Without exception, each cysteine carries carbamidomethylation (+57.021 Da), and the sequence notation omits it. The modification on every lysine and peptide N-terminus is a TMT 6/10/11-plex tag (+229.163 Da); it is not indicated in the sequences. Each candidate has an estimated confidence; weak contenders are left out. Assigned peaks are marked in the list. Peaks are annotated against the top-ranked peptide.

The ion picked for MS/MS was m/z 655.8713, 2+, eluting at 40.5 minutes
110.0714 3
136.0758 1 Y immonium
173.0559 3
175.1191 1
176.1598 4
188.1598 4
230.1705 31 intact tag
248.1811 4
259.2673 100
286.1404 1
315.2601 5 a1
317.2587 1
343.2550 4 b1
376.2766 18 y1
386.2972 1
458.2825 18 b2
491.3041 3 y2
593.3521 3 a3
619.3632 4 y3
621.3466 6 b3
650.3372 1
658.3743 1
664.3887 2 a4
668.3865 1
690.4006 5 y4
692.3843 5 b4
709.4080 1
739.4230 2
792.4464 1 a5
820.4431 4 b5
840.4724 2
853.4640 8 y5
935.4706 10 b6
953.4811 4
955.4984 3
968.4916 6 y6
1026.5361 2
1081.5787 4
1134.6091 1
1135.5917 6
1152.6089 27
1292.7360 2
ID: LN(+0.98)YAQDK
Probability correct: 99%
Theoretical neutral mass: 1309.7284 Da
Precursor mass error: -0.2 ppm
Bonds covered: 6 of 6
Protein match: Uncharacterized protein YmfJ (ymfJ, O31768)
Organism: Bacillus subtilis
Order taken from the database: none

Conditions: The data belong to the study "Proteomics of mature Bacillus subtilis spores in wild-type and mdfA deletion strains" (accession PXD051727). The sample was prepared from Bacillus subtilis PY79. Sample details: strain: PY79; material: mature spores; extract: high pH reversed-phase peptide fraction; fraction: 3. Proteins were subjected to digestion with trypsin. The measurements were made on Orbitrap Fusion.